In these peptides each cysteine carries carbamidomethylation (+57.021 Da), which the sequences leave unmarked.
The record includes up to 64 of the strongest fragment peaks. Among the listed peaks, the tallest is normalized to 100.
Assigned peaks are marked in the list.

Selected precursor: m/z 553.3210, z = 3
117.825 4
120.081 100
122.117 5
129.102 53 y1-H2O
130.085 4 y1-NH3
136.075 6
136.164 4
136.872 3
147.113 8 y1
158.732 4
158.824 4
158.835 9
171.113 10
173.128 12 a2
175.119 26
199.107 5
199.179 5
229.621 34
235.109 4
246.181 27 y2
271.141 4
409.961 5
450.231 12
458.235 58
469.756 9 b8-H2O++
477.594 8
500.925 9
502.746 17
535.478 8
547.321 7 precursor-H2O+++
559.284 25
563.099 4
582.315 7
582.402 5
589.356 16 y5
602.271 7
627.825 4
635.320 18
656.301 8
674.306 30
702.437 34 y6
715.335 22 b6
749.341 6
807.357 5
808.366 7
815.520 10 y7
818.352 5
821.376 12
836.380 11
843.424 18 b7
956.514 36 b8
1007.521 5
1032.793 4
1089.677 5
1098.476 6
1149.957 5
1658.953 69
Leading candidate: SIRNEDKILTIEVK
Assignment confidence: 90%
Modified residues: none
Elemental formula: C72H128N20O24
Monoisotopic mass: 1656.9410 Da
Protein's organism: Homo sapiens
Precursor neutral mass: 1656.941 Da

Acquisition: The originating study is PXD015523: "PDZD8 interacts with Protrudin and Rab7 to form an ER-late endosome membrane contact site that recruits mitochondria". Derived from Homo sapiens. DSP-crosslinked HCT116 lysates; antibody pull-down on protein G magnetic beads, on-column trypsin digestion, C18 StageTips; 50 cm PepMap column, 140 min gradient, Q Exactive Plus, data-dependent top-10 HCD; MaxQuant/Andromeda peak lists. Sample details: strain: HCT116; material: cells; treatment: DSP crosslinking; extract: immunoprecipitation, on-bead tryptic digest. The peptides result from digestion with trypsin. The instrument was Q Exactive Plus. Peaks come from MaxQuant's processed lists, in which most multiply charged fragments are given as 1+.